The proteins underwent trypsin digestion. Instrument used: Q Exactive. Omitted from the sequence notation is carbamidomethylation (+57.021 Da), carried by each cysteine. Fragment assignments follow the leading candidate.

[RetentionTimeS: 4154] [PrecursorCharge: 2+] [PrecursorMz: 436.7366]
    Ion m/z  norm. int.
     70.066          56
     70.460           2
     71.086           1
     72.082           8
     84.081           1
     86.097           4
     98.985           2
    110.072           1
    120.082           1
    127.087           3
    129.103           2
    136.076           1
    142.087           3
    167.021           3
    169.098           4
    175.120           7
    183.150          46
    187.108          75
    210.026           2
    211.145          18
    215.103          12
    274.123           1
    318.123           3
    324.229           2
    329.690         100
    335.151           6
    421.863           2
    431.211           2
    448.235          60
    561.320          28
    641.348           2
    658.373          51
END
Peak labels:
70.07  imm(P)
72.08  imm(V)
86.10  imm(L/I)
175.12  y1
183.15  internal PI-CO
187.11  a2
211.15  internal PI
215.10  b2
274.12  internal LC
318.12  y2-NH3
324.23  internal PIL
329.69  y5++
335.15  y2
431.21  y3-NH3
448.24  y3
561.32  y4
641.35  y5-NH3
658.37  y5
Assignment: DVPILCR
Chance of being right: 99%
Monoisotopic mass: 871.4586 Da; Precursor error: +0.1 ppm; Share of listed intensity explained: 94%; Cleavages seen: 5 of 6; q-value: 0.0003